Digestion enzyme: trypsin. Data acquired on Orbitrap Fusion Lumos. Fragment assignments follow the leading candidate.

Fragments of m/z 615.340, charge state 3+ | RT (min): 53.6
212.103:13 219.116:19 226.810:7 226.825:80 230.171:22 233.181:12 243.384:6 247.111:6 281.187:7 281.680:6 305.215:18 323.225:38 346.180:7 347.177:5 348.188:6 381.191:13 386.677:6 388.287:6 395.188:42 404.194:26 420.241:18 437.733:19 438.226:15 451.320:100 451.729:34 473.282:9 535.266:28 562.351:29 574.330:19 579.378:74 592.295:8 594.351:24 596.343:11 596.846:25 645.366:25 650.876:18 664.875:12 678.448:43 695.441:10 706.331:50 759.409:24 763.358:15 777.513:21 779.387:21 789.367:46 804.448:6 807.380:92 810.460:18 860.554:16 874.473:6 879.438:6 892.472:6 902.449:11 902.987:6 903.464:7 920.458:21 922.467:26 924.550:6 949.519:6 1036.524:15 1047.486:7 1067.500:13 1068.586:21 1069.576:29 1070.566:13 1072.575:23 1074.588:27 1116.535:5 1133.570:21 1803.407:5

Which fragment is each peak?
451.320,y1
807.380,b5
579.378,y2
706.331,b4
789.367,b5-H2O
678.448,y3
562.351,y2-NH3
535.266,b2
777.513,y4
779.387,a5
920.458,b6
305.215,cleaved tag
420.241,b1
860.554,y5-CH4SO
1067.500,b7
902.449,b6-H2O
592.295,b3
346.180,M[Oxidation]VV internal
892.472,a6
281.680,y2-NH3^2
924.550,y5

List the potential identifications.
[TMTpro]-DDGNTIM[Oxidation]VVQK[TMTpro], 0.99

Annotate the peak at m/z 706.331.
m/z 706.331 is labelled b4, which refers to the first 4 residues (DDGN), charge 1+.

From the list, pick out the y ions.
y1, y2, y3, y4 and y5.

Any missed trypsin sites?
The peptide contains none.